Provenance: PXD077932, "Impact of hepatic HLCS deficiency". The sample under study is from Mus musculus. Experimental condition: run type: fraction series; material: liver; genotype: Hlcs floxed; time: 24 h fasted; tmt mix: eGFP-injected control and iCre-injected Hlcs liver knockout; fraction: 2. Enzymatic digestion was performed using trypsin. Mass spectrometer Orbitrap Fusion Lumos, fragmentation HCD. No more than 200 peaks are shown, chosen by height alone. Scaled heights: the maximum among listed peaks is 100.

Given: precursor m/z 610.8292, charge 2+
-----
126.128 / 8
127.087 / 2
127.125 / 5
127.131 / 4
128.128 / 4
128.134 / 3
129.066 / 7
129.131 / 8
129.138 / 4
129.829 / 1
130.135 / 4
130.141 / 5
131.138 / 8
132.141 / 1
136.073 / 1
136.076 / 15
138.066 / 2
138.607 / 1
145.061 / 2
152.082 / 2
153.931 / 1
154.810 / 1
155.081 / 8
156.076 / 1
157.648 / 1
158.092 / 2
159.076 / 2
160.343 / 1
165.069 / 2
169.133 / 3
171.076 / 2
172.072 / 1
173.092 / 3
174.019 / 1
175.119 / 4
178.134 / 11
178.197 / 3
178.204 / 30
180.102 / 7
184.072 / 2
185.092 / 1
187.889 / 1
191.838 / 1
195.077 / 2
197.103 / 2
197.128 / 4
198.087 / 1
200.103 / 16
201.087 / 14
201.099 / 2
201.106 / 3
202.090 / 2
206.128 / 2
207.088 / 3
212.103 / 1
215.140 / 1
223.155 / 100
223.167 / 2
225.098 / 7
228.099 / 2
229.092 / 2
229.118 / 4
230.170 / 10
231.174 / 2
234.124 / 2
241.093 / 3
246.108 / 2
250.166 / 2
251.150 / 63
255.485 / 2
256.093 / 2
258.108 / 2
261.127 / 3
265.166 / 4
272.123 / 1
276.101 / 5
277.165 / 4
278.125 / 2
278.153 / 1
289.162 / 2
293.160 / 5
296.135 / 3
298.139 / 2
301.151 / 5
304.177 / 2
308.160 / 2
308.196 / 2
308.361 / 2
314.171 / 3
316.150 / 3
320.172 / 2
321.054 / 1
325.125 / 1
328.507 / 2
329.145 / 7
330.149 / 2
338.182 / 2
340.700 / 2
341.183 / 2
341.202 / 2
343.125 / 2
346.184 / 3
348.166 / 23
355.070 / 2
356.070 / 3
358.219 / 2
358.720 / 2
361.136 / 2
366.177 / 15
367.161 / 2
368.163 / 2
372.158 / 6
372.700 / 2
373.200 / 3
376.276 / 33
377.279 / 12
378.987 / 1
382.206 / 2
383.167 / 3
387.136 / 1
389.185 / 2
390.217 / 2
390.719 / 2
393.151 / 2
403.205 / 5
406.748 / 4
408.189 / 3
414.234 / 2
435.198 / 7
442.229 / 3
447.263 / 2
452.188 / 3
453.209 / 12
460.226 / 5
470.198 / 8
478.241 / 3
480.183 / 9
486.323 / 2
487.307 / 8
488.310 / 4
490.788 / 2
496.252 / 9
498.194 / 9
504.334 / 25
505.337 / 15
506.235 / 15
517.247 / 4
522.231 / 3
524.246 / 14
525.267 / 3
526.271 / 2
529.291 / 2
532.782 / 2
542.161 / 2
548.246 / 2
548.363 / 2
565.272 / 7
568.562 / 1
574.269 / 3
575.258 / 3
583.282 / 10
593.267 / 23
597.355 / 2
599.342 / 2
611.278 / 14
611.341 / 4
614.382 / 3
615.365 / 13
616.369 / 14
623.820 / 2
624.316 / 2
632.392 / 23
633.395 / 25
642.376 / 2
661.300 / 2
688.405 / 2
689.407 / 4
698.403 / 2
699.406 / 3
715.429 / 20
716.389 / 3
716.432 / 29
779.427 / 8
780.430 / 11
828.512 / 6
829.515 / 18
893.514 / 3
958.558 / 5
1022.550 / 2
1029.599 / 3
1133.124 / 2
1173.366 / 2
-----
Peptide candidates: {"GAAELM[Oxidation]QQK[TMT6plex]": "almost certain, 99%"}
Modified residues: oxidation on M6 and a TMT 6/10/11-plex tag on K9
Molecular formula: C48[13C]4H90N13[15N]O17S
Calculated monoisotopic mass: 1219.6434 Da
Bond coverage: 6 of 8
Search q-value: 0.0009
Protein: Betaine--homocysteine S-methyltransferase 1 (Bhmt, O35490)
Residues: 378-386
Species: Mus musculus
Residues the ladder does not order: G1-A3
Annotated peaks: 376.276 = y1 | 504.334 = y2 | 632.392 = y3 | 779.427 = y4 | 390.217 = y4²⁺ | 200.103 = b3 | 329.145 = b4 | 442.229 = b5 | 486.323 = y2-H2O | 487.307 = y2-NH3 | 614.382 = y3-H2O | 615.365 = y3-NH3 | 715.429 = y4-CH4SO | 358.219 = y4-CH4SO²⁺ | 828.512 = y5-CH4SO | 525.267 = b6-CH4SO | 301.151 = a4 | 414.234 = a5 | 230.170 = cleaved tag | 126.128 = tag reporter | 127.125 = tag reporter | 127.131 = tag reporter | 128.128 = tag reporter | 128.134 = tag reporter | 129.131 = tag reporter | 129.138 = tag reporter | 130.135 = tag reporter | 130.141 = tag reporter | 131.138 = tag reporter | 132.141 = tag reporter iso1 | 201.106 = b3 iso1 | 231.174 = cleaved tag iso1 | 330.149 = b4 iso1 | 377.279 = y1 iso1 | 390.719 = y4²⁺ iso1 | 488.310 = y2-NH3 iso1 | 505.337 = y2 iso1